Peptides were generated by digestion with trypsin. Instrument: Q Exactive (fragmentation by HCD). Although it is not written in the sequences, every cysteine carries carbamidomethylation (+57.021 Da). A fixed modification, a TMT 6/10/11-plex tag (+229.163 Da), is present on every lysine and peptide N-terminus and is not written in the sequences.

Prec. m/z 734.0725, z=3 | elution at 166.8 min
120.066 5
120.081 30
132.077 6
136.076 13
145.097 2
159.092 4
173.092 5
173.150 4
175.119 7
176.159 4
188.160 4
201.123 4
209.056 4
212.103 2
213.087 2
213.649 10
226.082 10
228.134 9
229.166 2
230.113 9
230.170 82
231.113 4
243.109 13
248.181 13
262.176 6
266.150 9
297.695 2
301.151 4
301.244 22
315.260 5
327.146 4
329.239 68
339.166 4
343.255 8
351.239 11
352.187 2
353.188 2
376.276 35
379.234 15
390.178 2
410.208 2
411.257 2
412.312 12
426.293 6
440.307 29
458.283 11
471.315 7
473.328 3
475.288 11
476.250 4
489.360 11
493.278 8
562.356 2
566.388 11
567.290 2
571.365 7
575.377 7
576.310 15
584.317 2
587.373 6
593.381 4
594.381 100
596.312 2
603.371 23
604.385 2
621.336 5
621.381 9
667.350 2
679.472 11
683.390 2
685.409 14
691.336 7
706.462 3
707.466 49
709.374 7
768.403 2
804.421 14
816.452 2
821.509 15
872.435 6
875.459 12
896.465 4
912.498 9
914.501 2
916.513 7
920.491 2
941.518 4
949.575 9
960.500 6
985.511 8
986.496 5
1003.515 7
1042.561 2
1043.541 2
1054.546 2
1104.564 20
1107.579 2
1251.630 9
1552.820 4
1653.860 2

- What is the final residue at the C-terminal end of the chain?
  Threonine, symbol T.

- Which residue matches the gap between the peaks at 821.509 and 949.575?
  The observed gap, 128.066, agrees with the residue mass of glutamine (Q), 128.059.

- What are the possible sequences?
  VPPAINQFTQALDRQTAT
Probability: 0.90

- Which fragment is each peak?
  y1 120.07
y5 576.31
y6 691.34
y7 804.42
y8 875.46
y9 1003.52
y10 1104.56
y11 1251.63
b1 329.24
b2 426.29
b4 594.38
b5 707.47
b6 821.51
b7 949.58
y2-H2O 173.09
y9-H2O 985.51
y9-NH3 986.50
a1 301.24
a4 566.39
a5 679.47
TQ-H2O internal 212.10
IN internal 228.13
TQ internal 230.11
NQ internal 243.11
PPA internal 266.15
TQA internal 301.15
PPAI internal 379.23
NQF internal 390.18
PPAIN internal 493.28
PPAINQ internal 621.34
imm F 120.08
cleaved tag 230.17